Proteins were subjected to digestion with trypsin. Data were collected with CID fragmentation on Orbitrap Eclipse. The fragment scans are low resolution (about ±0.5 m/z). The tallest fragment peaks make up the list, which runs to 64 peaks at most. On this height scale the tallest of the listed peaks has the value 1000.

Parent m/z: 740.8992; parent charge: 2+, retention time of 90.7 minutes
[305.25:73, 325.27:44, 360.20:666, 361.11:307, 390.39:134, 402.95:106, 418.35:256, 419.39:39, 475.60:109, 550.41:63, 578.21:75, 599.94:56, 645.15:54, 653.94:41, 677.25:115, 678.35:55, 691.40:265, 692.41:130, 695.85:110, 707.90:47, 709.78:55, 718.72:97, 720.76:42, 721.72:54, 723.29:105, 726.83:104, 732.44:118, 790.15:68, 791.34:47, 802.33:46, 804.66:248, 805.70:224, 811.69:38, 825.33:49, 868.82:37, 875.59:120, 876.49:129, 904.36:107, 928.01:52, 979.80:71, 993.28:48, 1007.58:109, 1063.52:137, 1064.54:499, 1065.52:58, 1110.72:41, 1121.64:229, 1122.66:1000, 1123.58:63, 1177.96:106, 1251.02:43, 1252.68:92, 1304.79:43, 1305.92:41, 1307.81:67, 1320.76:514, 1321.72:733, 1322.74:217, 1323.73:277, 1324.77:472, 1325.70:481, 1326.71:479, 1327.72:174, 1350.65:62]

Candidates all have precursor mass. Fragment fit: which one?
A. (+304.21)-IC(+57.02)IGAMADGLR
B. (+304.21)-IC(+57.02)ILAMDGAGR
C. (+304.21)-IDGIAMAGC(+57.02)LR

B

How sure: 99%
Assignments: 360.20 y(4); 390.39 a(1); 418.35 b(1); 419.39 b(1) isotope; 550.41 a(2); 578.21 b(2); 677.25 y(7); 678.35 y(7) isotope; 691.40 b(3); 692.41 b(3) isotope; 804.66 b(4); 875.59 b(5); 1063.52 y(10); 1121.64 b(7)